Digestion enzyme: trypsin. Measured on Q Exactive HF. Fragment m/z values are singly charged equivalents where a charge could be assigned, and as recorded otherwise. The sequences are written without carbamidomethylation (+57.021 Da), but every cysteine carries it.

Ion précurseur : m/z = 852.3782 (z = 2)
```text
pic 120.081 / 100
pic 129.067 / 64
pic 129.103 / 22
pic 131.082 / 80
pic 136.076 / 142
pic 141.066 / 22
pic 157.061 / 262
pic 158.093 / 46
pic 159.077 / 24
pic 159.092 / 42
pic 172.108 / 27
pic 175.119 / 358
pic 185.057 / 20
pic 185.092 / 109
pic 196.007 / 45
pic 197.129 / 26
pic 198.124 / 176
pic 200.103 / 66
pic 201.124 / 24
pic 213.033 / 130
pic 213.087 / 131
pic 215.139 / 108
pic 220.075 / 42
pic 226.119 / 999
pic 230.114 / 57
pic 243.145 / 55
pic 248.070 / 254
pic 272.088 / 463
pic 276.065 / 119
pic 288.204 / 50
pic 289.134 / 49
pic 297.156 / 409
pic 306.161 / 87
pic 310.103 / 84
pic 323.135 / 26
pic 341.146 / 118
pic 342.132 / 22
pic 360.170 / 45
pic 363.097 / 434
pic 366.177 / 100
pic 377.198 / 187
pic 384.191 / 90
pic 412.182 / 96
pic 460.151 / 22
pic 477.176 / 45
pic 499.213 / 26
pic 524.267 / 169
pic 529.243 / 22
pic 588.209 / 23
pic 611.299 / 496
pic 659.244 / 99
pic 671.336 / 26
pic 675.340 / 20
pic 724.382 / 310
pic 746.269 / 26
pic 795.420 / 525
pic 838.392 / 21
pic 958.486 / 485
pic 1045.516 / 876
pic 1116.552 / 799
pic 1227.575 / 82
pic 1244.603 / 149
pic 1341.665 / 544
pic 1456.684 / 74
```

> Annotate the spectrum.
120.081 imm(F), 131.082 internal AS-CO, 136.076 imm(Y), 141.066 internal AS-H2O, 158.093 y1-NH3, 159.077 internal AS, 172.108 internal QA-CO, 175.119 y1, 185.092 internal DP-CO, 198.124 internal PQ-CO, 200.103 internal QA, 201.124 internal LS, 213.087 internal DP, 220.075 a2, 226.119 internal PQ, 248.070 b2, 276.065 internal CD, 289.134 y2-NH3, 297.156 internal PQA, 306.161 y2, 341.146 internal DPQ, 360.170 y3-NH3, 363.097 b3, 377.198 y3, 384.191 internal PQAS, 412.182 internal DPQA, 460.151 b4, 524.267 y4, 588.209 b5, 611.299 y5, 659.244 b6, 671.336 y12++, 724.382 y6, 795.420 y7, 958.486 y8, 1045.516 y9, 1116.552 y10, 1227.575 y11-NH3, 1244.603 y11, 1341.665 y12, 1456.684 y13

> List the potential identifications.
SCDPQASYALSFAMR
Chance of being right: 99%